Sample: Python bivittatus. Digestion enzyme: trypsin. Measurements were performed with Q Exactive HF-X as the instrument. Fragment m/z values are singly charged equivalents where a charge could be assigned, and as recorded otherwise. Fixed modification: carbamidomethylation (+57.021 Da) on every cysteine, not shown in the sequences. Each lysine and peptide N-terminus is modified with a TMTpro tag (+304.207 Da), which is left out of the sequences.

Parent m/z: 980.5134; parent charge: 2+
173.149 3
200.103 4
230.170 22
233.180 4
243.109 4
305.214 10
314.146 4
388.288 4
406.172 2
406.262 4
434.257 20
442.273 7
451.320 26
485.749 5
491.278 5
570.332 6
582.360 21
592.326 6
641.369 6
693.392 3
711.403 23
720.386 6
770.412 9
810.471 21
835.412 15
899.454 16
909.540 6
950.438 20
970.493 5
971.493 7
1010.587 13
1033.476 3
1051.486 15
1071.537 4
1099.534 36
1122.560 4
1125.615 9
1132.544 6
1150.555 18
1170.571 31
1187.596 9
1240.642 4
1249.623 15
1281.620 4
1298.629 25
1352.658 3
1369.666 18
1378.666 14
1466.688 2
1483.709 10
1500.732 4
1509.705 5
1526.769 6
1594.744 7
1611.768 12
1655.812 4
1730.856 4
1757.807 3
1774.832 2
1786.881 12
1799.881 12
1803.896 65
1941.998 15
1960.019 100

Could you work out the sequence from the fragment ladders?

A neutral mass of 1959.012 Da follows from the precursor at m/z 980.5134 with charge 2+.

y ladder, starting at 19.018 for water plus a proton, read from the C-terminus:
y1 451.320: +432.302 = K(+304.21)
y2 582.360: +131.040 = M
y3 711.403: +129.043 = E
y4 810.471: +99.068 = V
y5 909.540: +99.069 = V
y6 1010.587: +101.047 = T
y7 1125.615: +115.028 = D
y8 1240.642: +115.027 = D
y? 1526.769: +286.127 = an open gap
From the last y ion to the whole peptide (MH+): 433.25 = E with the terminal +304.21

b ladder as read from the N-terminus, with a proton (1.007) as the base:
b1 434.257: +433.250 = E with the terminal +304.21
b2 491.278: +57.021 = G
b3 592.326: +101.048 = T
b4 720.386: +128.060 = Q
b5 835.412: +115.026 = D
b6 950.438: +115.026 = D
b7 1051.486: +101.048 = T
b8 1150.555: +99.069 = V
b9 1249.623: +99.068 = V
b10 1378.666: +129.043 = E
b11 1509.705: +131.039 = M
Spacing between the final b ion and MH+ minus water: 432.30 = K(+304.21)

It matches EGTQDDTVVEMK, which is 1959.012 Da by calculation.

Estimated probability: 99%
Annotated peaks:
305.214: intact tag
406.262: a1
434.257: b1
451.320: y1
491.278: b2
582.360: y2
592.326: b3
693.392: y3-H2O
711.403: y3
720.386: b4
810.471: y4
835.412: b5
909.540: y5
950.438: b6
1010.587: y6
1033.476: b7-H2O
1051.486: b7
1122.560: a8
1125.615: y7
1132.544: b8-H2O
1150.555: b8
1240.642: y8
1249.623: b9
1378.666: b10
1509.705: b11
1526.769: y11
1960.019: parent